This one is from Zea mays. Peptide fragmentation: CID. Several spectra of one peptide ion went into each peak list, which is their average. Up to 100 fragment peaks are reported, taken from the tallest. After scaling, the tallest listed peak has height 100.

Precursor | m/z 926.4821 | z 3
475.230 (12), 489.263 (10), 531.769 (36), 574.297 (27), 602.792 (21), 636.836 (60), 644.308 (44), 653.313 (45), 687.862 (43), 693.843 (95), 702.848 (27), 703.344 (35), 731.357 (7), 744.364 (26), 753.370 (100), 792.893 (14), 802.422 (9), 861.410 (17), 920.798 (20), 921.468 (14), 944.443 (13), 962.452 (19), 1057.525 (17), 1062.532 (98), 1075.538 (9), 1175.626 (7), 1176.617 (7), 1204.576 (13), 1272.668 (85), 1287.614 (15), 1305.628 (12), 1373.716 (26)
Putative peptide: PVFMVEGTTIETVTPIPYDVVNDLK
Certainty: almost certain
Alternatives: -
Mods: none | Cleavages seen: 14 of 24 | Residues whose order the peaks leave open: P1-M4, G7-T8, P17-Y18, D19-V21, N22-K25
Ions assigned: 1062.532 -> y9; 1272.668 -> y11; 636.836 -> y11^2; 531.769 -> y9^2; 703.344 -> b6; 574.297 -> b5; 1373.716 -> y12; 920.798 -> parent-NH3^3; 962.452 -> b9; 861.410 -> b8; 1057.525 -> b10-H2O; 1287.614 -> b12-H2O; 944.443 -> b9-H2O; 1204.576 -> b11; 1305.628 -> b12; 475.230 -> b4; 489.263 -> y4; 1075.538 -> b10; 802.422 -> y7; 1176.617 -> y10 isotope; 1175.626 -> y10